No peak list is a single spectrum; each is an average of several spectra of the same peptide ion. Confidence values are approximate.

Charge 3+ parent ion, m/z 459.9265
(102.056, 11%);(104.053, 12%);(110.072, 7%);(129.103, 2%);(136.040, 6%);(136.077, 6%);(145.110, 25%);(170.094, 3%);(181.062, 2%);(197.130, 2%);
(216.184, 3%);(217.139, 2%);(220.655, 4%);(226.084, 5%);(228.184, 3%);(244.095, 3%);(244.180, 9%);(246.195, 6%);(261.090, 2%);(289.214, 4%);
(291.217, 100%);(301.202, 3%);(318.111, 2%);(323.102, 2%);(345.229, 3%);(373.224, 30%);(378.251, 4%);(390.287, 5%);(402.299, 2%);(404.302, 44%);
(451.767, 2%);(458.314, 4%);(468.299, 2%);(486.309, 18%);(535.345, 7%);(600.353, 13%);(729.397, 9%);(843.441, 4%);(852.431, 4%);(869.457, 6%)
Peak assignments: y1 = 291.217 | y2 = 404.302 | y3 = 535.345 | b1 = 244.180 | b2 = 373.224 | b3 = 486.309 | b4 = 600.353 | b5 = 729.397 | b6 = 843.441 | b3-H2O = 468.299 | a1 = 216.184 | a2 = 345.229 | a3 = 458.314 | int(NE-H2O) = 226.084 | int(NE) = 244.095 | immonium E = 102.056 | immonium M = 104.053 | tag ion = 145.110
Call: (itraq4)-VEINENMLK(itraq4)
Posterior probability: 99%
Elemental formula: C54[13C]6H104N14[15N]2O18S; Calculated monoisotopic mass: 1376.7577 Da; Intensity explained: 79%; Stretches of unproven order: none

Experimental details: Sample source (organism): Plasmodium falciparum. Fragmentation was carried out by HCD.